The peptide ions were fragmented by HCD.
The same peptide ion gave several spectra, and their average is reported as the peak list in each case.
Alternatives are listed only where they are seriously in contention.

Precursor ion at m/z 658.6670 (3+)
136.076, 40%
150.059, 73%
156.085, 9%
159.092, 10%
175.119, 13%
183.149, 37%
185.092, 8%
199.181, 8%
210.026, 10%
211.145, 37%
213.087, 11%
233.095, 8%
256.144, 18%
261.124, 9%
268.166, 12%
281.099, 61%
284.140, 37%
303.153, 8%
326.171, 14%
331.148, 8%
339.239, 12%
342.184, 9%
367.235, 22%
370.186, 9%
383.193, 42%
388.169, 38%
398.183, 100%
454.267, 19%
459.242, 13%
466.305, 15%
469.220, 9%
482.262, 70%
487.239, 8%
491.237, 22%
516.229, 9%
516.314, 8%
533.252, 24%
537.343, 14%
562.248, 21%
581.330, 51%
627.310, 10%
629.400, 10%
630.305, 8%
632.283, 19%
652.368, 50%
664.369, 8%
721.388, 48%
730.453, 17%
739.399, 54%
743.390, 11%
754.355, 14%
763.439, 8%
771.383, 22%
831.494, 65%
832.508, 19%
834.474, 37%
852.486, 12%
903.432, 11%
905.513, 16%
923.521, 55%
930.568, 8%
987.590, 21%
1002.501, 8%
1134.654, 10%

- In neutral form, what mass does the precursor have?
  It is 1972.979 Da, since (m/z − 1.00728) × 3 gives that value.

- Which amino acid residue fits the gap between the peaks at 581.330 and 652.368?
  The spacing of 71.038 matches alanine (A), whose residue mass is 71.037.

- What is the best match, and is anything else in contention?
  1) DPLGVVASIAPWNYPLMM | 0.99

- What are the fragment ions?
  {"y1 +M": 150.059, "y2 +M": 281.099, "y4 +PL": 491.237, "b2 +DP": 213.087, "b3 +L": 326.171, "b4 +G": 383.193, "b5 +V": 482.262, "b6 +V": 581.330, "b7 +A": 652.368, "b8 +S": 739.399, "b9 +I": 852.486, "b10 +A": 923.521, "b8-H2O": 721.388, "b9-H2O": 834.474, "b10-H2O": 905.513, "a2": 185.092, "a5": 454.267, "internal PL-CO": 183.149, "internal PL": 211.145, "internal PW-CO": 256.144, "internal YP": 261.124, "internal PLG": 268.166, "internal PW": 284.140, "internal PLM": 342.184, "internal PLGV": 367.235, "internal PWN": 398.183, "internal PLGVV": 466.305, "internal APWN": 469.220, "internal PLGVVA": 537.343, "internal PWNYPL": 771.383, "immonium Y": 136.076, "immonium W": 159.092}

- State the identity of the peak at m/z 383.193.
  mz=383.193; ion=b4; description=the first 4 residues (DPLG), charge 1+

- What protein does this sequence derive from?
  Gamma-aminobutyraldehyde dehydrogenase (patD, P77674), residues 137 to 154.